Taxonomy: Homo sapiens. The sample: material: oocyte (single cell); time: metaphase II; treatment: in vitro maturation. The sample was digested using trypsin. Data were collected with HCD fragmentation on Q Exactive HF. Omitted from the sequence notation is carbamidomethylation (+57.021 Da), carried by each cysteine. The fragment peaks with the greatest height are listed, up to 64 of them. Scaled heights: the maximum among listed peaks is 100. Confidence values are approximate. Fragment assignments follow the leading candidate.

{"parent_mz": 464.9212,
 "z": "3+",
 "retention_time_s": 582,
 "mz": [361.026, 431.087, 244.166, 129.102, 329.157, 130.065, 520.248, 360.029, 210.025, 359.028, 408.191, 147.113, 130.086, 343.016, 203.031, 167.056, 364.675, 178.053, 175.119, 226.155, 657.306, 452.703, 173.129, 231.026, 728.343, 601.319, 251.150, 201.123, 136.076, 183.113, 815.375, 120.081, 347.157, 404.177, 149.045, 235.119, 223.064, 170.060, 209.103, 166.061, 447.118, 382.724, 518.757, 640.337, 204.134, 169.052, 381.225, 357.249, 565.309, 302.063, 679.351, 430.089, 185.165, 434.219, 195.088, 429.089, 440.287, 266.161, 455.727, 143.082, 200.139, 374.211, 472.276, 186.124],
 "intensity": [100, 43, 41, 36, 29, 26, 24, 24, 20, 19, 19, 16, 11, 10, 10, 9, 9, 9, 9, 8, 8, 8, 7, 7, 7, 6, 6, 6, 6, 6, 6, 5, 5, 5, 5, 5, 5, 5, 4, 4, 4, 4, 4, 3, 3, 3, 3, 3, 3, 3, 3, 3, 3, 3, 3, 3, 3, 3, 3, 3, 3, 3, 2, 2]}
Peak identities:
- 147.113: y1 +K
- 244.166: y2 +P
- 357.249: y3 +I
- 472.276: y4 +D
- 601.319: y5 +E
- 640.337: y11 2+
- 251.150: b2 +LH
- 565.309: b5 +KGE
- 679.351: b6 +N
- 518.757: b9 2+ +IED
- 129.102: y1-H2O
- 130.086: y1-NH3
- 226.155: y2-H2O
Candidate sequences:
1) LHKGENIEDIPK 0.90
PTMs: none; Monoisotopic mass: 1391.7409 Da; Precursor mass error: +0.6 ppm; Share of listed intensity explained: 22%; Bond coverage: 9 of 11; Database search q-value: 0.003; Protein match: Coiled-coil domain-containing protein 25 (CCDC25, Q86WR0); Position in protein: 54-65; Neutral mass: 1391.742 Da; Order not fixed by the main ion series: K3-E5